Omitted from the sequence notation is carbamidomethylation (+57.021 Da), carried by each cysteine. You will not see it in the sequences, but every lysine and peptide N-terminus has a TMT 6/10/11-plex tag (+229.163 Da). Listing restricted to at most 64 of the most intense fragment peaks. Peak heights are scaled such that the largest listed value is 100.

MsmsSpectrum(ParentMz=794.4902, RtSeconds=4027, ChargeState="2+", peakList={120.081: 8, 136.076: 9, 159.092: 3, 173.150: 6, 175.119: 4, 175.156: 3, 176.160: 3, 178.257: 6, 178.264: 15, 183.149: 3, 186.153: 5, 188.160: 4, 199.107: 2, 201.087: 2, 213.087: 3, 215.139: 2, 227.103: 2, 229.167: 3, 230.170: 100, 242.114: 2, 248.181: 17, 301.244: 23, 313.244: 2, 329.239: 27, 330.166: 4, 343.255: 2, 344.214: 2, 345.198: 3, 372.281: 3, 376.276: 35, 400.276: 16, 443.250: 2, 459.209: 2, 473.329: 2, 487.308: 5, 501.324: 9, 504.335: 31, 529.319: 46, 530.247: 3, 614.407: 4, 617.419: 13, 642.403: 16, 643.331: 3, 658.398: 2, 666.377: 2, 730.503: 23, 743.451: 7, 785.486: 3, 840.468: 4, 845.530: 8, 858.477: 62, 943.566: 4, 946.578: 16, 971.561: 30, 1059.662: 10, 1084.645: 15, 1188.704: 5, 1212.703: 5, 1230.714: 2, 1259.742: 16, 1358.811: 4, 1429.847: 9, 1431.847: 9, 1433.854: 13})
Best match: VAEITDLIQK
Chance of being right: 0.99
Calculated monoisotopic mass: 1586.9649 Da | Precursor error: +0.6 ppm | Intensity explained: 78% | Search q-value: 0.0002 | Order not shown by the fragments: none
Fragment matches: 230.170 (whole tag), 858.477 (b6), 529.319 (b3), 376.276 (y1), 504.335 (y2), 971.561 (b7), 329.239 (b1), 301.244 (a1), 730.503 (y4), 400.276 (b2), 642.403 (b4), 946.578 (y6), 1259.742 (y9), 1084.645 (b8), 617.419 (y3), 1059.662 (y7), 501.324 (a3), 845.530 (y5), 743.451 (b5), 487.308 (y2-NH3), 1188.704 (y8), 1212.703 (b9), 330.166 (int(ITD)), 943.566 (a7), 840.468 (b6-H2O), 614.407 (a4), 372.281 (a2), 785.486 (precursor-H2O^2), 215.139 (int(IT)), 443.250 (int(ITDL)), 201.087 (int(AE)), 459.209 (int(EITD))

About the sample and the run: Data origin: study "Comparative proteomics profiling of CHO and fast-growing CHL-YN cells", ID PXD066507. The sample material stems from Cricetulus griseus. Sample details: tmt channels: CHO-K1-IgG cells, CHL-YN-IgG cells, lung tissue (triplicates); fraction: 12. enzyme=trypsin. The instrument in this experiment was Orbitrap Fusion Lumos; ions were fragmented by HCD.